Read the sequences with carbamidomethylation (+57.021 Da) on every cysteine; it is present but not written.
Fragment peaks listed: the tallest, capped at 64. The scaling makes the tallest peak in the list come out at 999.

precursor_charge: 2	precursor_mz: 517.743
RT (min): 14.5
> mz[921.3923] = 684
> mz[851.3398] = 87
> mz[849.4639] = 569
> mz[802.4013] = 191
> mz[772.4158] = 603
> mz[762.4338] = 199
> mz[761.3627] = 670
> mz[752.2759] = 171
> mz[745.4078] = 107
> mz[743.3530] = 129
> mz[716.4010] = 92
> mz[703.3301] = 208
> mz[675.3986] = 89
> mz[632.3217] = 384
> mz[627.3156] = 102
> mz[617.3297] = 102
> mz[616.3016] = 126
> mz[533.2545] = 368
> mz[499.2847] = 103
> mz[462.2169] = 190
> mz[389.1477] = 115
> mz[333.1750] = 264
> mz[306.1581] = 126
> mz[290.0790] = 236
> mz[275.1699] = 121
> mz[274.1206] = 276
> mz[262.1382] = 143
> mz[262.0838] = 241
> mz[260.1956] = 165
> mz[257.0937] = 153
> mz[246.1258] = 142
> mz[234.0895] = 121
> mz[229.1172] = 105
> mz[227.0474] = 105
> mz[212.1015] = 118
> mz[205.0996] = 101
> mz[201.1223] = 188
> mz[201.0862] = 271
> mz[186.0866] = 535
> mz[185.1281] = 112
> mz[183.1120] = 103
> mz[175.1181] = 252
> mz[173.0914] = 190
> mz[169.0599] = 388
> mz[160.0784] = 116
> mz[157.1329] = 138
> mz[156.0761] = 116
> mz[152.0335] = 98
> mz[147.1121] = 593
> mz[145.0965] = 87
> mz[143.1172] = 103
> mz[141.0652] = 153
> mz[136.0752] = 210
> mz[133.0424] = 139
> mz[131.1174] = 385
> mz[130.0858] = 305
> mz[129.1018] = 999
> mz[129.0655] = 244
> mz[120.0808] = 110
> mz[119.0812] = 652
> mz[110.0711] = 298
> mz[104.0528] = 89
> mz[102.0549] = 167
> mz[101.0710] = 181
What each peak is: 147.1121 y1, 262.1382 y2, 333.1750 y3, 462.2169 y4, 533.2545 y5, 632.3217 y6, 761.3627 y7, 921.3923 y8, 274.1206 b2, 129.1018 y1-H2O, 130.0858 y1-NH3, 743.3530 y7-H2O, 246.1258 a2, 389.1477 int CEV, 102.0549 imm. E, 133.0424 imm. C(cam)
Likeliest peptide: ICEVAEADK
Chance of being right: 99%
Molecular formula: C42H71N11O17S
Theoretical neutral mass: 1033.4750 Da
Bond coverage: 8 of 8
Observed mass: 1033.471 Da

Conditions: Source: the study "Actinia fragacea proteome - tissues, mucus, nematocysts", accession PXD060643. Origin (species): Actinia fragacea. Recorded for this sample: extract: SDT buffer protein extract, trypsin digest. The proteins were cleaved with trypsin. Recorded with HCD fragmentation (instrument: Q Exactive HF).